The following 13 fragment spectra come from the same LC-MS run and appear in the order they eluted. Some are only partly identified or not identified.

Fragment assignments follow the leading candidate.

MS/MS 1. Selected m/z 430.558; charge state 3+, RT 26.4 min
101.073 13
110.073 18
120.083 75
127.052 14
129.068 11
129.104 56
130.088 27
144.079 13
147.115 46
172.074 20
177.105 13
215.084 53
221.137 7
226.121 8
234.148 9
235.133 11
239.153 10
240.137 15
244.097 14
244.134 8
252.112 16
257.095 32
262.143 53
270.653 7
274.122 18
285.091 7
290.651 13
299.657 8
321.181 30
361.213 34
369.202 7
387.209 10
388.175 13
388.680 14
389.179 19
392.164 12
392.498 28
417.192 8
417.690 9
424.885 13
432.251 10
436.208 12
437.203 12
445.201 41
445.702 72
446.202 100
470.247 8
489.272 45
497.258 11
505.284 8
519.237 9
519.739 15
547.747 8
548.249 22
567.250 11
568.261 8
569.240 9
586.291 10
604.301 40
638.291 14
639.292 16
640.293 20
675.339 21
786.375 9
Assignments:
m/z 101.073: a1
m/z 120.083: imm(F)
m/z 129.104: y1-H2O
m/z 130.088: y1-NH3
m/z 147.115: y1
m/z 235.133: b4-H2O^2
m/z 239.153: b2-H2O
m/z 240.137: b2-NH3
m/z 244.097: ADG internal
m/z 244.134: y2-H2O
m/z 262.143: y2
m/z 299.657: b5-NH3^2
m/z 361.213: y3
m/z 387.209: b3-NH3
m/z 424.885: prec-NH3^3
m/z 432.251: y4
m/z 470.247: b4-NH3
m/z 489.272: y5
m/z 586.291: y6-H2O
m/z 604.301: y6
m/z 675.339: y7
m/z 786.375: y8-NH3
Proposed sequence: QKFT(-h2o)QADGAVDK - probable, 85%
Calculated monoisotopic mass: 1288.6412 Da
Backbone bonds with an ion: 7 of 11

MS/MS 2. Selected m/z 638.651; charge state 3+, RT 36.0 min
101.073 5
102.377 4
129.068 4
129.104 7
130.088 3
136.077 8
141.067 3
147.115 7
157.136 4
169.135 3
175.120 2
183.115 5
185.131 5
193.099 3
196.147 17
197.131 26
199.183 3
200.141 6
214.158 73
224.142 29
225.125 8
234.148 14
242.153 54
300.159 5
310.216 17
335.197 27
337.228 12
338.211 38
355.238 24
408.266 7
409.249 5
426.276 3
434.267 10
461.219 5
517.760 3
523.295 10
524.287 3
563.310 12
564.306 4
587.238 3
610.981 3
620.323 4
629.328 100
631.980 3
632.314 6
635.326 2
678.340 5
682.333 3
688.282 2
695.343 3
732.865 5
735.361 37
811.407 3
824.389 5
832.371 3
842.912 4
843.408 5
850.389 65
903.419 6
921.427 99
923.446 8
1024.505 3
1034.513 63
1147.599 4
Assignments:
m/z 101.073: a1
m/z 136.077: imm(Y)
m/z 175.120: y1
m/z 200.141: a2
m/z 631.980: prec-H2O^3
m/z 632.314: prec-NH3^3
m/z 635.326: y5
m/z 682.333: y11^2
m/z 732.865: y12^2
m/z 842.912: y14^2
m/z 843.408: y14^2 iso1
Proposed sequence: QVGYTDVEQEKAEM(ox)IR via the M+2 peak - possible, 45%

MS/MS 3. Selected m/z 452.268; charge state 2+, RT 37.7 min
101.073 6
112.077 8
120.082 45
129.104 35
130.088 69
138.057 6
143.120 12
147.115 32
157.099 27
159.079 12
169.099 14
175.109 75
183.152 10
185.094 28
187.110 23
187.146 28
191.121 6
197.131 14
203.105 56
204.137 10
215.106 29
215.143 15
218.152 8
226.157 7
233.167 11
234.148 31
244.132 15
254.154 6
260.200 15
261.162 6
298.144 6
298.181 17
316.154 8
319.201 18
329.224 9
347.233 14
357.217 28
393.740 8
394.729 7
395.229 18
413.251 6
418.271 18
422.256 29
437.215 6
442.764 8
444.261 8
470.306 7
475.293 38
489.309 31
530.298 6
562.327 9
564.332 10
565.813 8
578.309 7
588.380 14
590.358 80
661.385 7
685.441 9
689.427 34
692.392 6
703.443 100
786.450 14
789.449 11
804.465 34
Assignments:
m/z 129.104: y1-H2O
m/z 130.088: y1-NH3
m/z 147.115: y1
m/z 187.110: a2
m/z 215.106: b2
m/z 218.152: y2
m/z 298.144: b3-H2O
m/z 316.154: b3
m/z 319.201: y3
m/z 418.271: y4
m/z 475.293: y5
m/z 588.380: y6
m/z 689.427: y7
m/z 786.450: y8-H2O
Proposed sequence: VDTLGVTAK - confident, 99%
Calculated monoisotopic mass: 902.5073 Da
Backbone bonds with an ion: 7 of 8

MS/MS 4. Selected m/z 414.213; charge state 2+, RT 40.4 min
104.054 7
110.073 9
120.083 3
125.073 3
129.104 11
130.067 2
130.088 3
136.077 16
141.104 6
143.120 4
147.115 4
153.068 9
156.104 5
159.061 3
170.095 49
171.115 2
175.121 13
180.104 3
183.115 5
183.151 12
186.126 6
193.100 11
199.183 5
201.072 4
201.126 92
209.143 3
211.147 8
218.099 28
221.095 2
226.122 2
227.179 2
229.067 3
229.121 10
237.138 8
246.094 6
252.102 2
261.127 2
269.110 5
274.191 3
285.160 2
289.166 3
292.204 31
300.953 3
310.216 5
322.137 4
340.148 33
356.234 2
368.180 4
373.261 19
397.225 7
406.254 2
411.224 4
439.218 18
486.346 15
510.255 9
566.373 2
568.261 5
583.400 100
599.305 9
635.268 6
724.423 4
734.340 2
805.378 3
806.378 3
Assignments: no assignments
Proposed sequence: not identified

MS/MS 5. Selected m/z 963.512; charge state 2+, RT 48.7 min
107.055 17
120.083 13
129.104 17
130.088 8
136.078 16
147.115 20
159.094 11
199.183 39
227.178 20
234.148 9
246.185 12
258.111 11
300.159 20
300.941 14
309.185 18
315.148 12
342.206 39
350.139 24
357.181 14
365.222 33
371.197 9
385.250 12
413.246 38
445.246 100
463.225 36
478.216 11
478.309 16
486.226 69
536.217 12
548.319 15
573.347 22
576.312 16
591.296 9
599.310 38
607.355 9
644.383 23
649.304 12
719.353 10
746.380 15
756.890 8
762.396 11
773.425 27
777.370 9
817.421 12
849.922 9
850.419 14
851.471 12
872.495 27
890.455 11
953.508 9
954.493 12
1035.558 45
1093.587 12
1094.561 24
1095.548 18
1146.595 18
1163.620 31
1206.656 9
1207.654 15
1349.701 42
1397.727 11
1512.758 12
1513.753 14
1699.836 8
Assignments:
m/z 129.104: y1-H2O
m/z 130.088: y1-NH3
m/z 136.078: imm(Y)
m/z 147.115: y1
m/z 159.094: imm(W)
m/z 199.183: a2
m/z 227.178: b2
m/z 234.148: y2
m/z 300.159: IDA internal
m/z 315.148: WQ internal
m/z 342.206: b3
m/z 350.139: DAY internal
m/z 385.250: a4
m/z 413.246: b4
m/z 445.246: y4
m/z 463.225: IDAY internal
m/z 478.216: YWQ internal
m/z 536.217: DAYW internal
m/z 573.347: y5
m/z 576.312: b5
m/z 644.383: y6
m/z 756.890: y12^2
m/z 762.396: b6
m/z 773.425: y7
m/z 849.922: y14^2
m/z 850.419: y14^2 iso1
m/z 872.495: y8
m/z 890.455: b7
m/z 954.493: prec-NH3^2
m/z 1035.558: y9
m/z 1146.595: y10-NH3
m/z 1163.620: y10
m/z 1349.701: y11
m/z 1512.758: y12
m/z 1513.753: y12 iso1
Proposed sequence: IIDAYWQYVEAKPNSK via the M+1 peak - confident, 99%
Calculated monoisotopic mass: 1923.9731 Da
Backbone bonds with an ion: 13 of 15

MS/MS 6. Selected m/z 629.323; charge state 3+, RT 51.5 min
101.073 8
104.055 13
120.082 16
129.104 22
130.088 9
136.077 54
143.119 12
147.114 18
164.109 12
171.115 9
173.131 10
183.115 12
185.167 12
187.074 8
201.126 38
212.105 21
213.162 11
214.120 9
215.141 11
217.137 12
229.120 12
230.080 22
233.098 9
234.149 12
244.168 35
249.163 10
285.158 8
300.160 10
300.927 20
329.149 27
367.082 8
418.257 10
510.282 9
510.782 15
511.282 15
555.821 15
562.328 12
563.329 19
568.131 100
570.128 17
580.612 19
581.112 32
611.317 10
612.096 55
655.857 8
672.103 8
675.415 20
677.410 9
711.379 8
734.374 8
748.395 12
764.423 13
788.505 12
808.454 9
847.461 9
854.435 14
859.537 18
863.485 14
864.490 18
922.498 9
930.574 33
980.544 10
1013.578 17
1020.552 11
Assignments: no assignments
Proposed sequence: unassigned

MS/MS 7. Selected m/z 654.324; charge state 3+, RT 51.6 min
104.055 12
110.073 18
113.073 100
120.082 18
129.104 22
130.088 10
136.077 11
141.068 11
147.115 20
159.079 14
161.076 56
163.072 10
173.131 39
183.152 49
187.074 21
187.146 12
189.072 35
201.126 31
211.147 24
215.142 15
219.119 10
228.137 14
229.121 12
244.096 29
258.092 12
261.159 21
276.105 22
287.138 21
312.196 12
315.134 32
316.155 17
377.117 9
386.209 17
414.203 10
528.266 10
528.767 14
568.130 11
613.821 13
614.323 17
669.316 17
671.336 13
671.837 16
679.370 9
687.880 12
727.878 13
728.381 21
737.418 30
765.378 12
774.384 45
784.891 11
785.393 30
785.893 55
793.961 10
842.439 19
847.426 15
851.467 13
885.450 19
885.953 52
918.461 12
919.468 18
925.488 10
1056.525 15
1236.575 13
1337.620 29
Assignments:
m/z 104.055: imm(M)
m/z 110.073: imm(H)
m/z 120.082: imm(F)
m/z 129.104: y1-H2O
m/z 130.088: y1-NH3
m/z 147.115: y1
m/z 159.079: a2
m/z 187.074: b2
m/z 228.137: GAV internal
m/z 244.096: b3
m/z 287.138: a4
m/z 312.196: PIT internal
m/z 315.134: b4
m/z 386.209: a5
m/z 414.203: b5
m/z 669.316: y11^2
m/z 765.378: y13-H2O^2
m/z 774.384: y13^2
m/z 1236.575: y10
m/z 1337.620: y11
Proposed sequence: GEGAVPITN(deam)DTELMTHFK - likely, 75%

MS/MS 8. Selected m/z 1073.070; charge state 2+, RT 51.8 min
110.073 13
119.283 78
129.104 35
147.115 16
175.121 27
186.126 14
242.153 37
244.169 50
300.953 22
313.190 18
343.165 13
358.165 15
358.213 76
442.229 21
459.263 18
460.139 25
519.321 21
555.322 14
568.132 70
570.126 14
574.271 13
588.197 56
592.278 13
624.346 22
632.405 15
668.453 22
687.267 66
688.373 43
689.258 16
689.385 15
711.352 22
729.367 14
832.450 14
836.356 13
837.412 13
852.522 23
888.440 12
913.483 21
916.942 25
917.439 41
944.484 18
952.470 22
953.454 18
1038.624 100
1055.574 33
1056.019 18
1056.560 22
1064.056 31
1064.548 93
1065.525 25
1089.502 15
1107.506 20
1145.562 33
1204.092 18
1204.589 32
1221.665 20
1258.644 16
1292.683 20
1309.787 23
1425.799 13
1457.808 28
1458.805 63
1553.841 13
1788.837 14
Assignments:
m/z 175.121: y1
m/z 574.271: b5-H2O
m/z 592.278: b5
m/z 668.453: y6
m/z 836.356: b7
m/z 837.412: b15^2
m/z 1038.624: y9
m/z 1064.056: prec-H2O^2
m/z 1064.548: prec-NH3^2
m/z 1089.502: b10-H2O
m/z 1107.506: b10
m/z 1309.787: y12
m/z 1553.841: y14
Proposed sequence: ENGKYEDGTIPAW(ox)PVIIAR - unlikely, 35%

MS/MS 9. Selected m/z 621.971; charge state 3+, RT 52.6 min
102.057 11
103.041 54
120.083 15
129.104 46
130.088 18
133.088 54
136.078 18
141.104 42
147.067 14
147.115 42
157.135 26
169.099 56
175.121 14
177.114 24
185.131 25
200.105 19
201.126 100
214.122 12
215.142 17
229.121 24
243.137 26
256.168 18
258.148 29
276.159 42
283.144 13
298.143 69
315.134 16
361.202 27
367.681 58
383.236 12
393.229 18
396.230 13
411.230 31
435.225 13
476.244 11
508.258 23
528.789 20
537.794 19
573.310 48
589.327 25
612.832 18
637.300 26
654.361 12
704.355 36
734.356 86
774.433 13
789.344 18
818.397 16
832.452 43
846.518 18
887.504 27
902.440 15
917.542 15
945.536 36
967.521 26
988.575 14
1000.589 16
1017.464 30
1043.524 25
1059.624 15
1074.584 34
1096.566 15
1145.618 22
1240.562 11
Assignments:
m/z 102.057: imm(E)
m/z 120.083: imm(F)
m/z 136.078: imm(Y)
m/z 175.121: y1
m/z 201.126: a2
m/z 229.121: b2
m/z 283.144: D(-h2o)GK internal
m/z 367.681: y6^2
m/z 393.229: y3
m/z 396.230: LD(-h2o)GK internal
m/z 508.258: y4
m/z 637.300: y5
m/z 734.356: y6
m/z 818.397: y14^2
m/z 902.440: b8
m/z 1017.464: b9
m/z 1240.562: y10
Proposed sequence: DILD(-h2o)GKYDDLPEDAFR - likely, 75%; else DILDGKYD(-h2o)DLPEDAFR - unlikely, 5%
These differ only in where the modification sits.

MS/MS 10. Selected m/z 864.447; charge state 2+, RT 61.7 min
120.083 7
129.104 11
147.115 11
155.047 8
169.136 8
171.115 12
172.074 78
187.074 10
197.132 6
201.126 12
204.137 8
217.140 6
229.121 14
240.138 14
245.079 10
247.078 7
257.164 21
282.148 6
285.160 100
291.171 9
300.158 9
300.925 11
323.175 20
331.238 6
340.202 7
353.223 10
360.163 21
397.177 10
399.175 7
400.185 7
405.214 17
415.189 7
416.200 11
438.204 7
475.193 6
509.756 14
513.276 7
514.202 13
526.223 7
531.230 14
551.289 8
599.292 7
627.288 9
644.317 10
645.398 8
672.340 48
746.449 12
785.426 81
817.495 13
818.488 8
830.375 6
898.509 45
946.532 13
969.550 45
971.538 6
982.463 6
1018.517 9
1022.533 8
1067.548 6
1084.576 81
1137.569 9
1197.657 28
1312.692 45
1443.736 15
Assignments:
m/z 129.104: y1-H2O
m/z 147.115: y1
m/z 155.047: b2-NH3
m/z 171.115: GL internal
m/z 172.074: b2
m/z 187.074: DA internal
m/z 201.126: DI-CO internal
m/z 204.137: y2
m/z 229.121: DI internal
m/z 247.078: MD internal
m/z 257.164: a3
m/z 285.160: b3
m/z 291.171: y3
m/z 300.158: IDA internal
m/z 360.163: LMD internal
m/z 399.175: b4-NH3
m/z 405.214: y4
m/z 415.189: DIDA internal
m/z 416.200: b4
m/z 475.193: MDID internal
m/z 514.202: b5-NH3
m/z 531.230: b5
m/z 627.288: b6-NH3
m/z 644.317: b6
m/z 672.340: y7
m/z 785.426: y8
m/z 830.375: b8
m/z 898.509: y9
m/z 969.550: y10
m/z 1067.548: y11-NH3
m/z 1084.576: y11
m/z 1197.657: y12
m/z 1312.692: y13
m/z 1443.736: y14
Proposed sequence: GNLMDIDAIID(-h2o)GLNSGK - probable, 85%
Calculated monoisotopic mass: 1726.8560 Da
Backbone bonds with an ion: 13 of 16

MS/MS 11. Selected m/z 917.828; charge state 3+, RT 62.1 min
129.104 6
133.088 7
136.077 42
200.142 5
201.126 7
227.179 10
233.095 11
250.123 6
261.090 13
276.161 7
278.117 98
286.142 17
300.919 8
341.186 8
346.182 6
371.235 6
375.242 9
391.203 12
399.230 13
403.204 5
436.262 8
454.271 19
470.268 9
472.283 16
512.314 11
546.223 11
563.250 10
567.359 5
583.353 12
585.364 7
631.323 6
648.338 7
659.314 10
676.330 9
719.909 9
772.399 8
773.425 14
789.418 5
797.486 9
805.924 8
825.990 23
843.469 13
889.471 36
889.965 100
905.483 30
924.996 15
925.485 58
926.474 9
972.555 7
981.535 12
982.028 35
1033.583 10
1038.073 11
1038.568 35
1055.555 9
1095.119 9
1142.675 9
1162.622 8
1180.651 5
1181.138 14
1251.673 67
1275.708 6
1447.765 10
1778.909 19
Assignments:
m/z 129.104: y1-H2O
m/z 136.077: imm(Y)
m/z 227.179: IL internal
m/z 250.123: a2
m/z 261.090: b2-NH3
m/z 276.161: y2
m/z 278.117: b2
m/z 286.142: IGD internal
m/z 346.182: PFT internal
m/z 371.235: LEK internal
m/z 391.203: b3
m/z 399.230: IGDI internal
m/z 403.204: APAY internal
m/z 546.223: b5-NH3
m/z 563.250: b5
m/z 659.314: b6-NH3
m/z 676.330: b6
m/z 772.399: b7-NH3
m/z 789.418: b7
m/z 805.924: y14^2
m/z 889.965: y16^2
m/z 905.483: y8
m/z 925.485: y17^2
m/z 982.028: y18^2
m/z 1033.583: y9
m/z 1038.568: y19^2
m/z 1095.119: y20^2
m/z 1162.622: y10
m/z 1181.138: y22^2
m/z 1275.708: y11
m/z 1447.765: y13
m/z 1778.909: y16
Proposed sequence: YNIGDILLAPAYGN(deam)LEKPFTGQVEK - probable, 95%
Calculated monoisotopic mass: 2750.4167 Da
Backbone bonds with an ion: 14 of 24

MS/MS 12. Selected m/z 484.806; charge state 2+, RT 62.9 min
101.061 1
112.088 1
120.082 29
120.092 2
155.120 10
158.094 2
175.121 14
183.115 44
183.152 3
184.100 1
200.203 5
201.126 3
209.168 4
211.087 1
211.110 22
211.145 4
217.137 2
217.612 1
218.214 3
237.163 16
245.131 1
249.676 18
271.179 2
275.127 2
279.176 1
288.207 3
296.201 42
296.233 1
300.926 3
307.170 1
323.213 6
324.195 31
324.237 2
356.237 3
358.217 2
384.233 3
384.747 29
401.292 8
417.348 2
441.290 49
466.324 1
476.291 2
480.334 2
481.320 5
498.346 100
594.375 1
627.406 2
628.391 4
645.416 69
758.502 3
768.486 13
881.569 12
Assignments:
m/z 112.088: imm(R-NH3)
m/z 120.082: imm(F)
m/z 158.094: y1-NH3
m/z 175.121: y1
m/z 183.115: a2
m/z 183.152: PL-CO internal
m/z 211.110: b2
m/z 211.145: PL internal
m/z 217.137: FP-CO internal
m/z 245.131: FP internal
m/z 249.676: y4^2
m/z 271.179: y2-NH3
m/z 288.207: y2
m/z 296.201: a3
m/z 323.213: y5^2
m/z 324.195: b3
m/z 358.217: LFP internal
m/z 401.292: y3
m/z 476.291: prec-NH3^2
m/z 480.334: y4-H2O
m/z 481.320: y4-NH3
m/z 498.346: y4
m/z 628.391: y5-NH3
m/z 645.416: y5
m/z 758.502: y6
Proposed sequence: D(-h2o)ILFPLIR - probable, 90%
Calculated monoisotopic mass: 967.5855 Da
Backbone bonds with an ion: 6 of 7

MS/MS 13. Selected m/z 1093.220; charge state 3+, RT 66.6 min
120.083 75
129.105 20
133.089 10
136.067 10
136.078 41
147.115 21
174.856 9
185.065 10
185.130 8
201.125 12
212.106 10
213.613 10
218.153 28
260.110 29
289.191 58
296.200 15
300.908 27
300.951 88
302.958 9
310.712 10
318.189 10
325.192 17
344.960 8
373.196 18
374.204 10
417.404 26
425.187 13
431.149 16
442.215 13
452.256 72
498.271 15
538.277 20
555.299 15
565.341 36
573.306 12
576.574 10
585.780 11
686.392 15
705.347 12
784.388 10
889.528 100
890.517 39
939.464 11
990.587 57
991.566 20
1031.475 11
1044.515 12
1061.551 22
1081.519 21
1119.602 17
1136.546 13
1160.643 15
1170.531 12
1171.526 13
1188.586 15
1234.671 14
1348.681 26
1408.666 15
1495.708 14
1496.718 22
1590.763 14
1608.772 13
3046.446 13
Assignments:
m/z 120.083: imm(F)
m/z 129.105: y1-H2O
m/z 136.078: imm(Y)
m/z 147.115: y1
m/z 201.125: y2-NH3
m/z 212.106: PN internal
m/z 218.153: y2
m/z 260.110: b2
m/z 289.191: y3
m/z 325.192: PNL internal
m/z 373.196: b3
m/z 442.215: b4-H2O
m/z 452.256: y4
m/z 555.299: b5-H2O
m/z 565.341: y5
m/z 573.306: b5
m/z 686.392: b6
m/z 784.388: b7-NH3
m/z 889.528: y8
m/z 990.587: y9
m/z 1119.602: y10
m/z 1171.526: b11-NH3
m/z 1188.586: b11
m/z 1348.681: y12
m/z 1408.666: b13
m/z 1495.708: y13
m/z 1496.718: y13 iso1
Proposed sequence: QMISLLDDNSAYGFLLM(ox)DNETPNLLYAAK via the M+1 peak - probable, 95%
Calculated monoisotopic mass: 3275.5730 Da
Backbone bonds with an ion: 16 of 28

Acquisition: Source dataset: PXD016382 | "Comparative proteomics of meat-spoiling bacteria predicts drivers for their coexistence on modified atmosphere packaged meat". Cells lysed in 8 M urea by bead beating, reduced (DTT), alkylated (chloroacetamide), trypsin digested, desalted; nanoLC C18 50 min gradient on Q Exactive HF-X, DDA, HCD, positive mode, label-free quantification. Conditions of this sample: material: bacterial cells; medium: meat simulation medium; time: exponential growth phase. Protease used: trypsin. Instrument and fragmentation method: Q Exactive HF-X, HCD.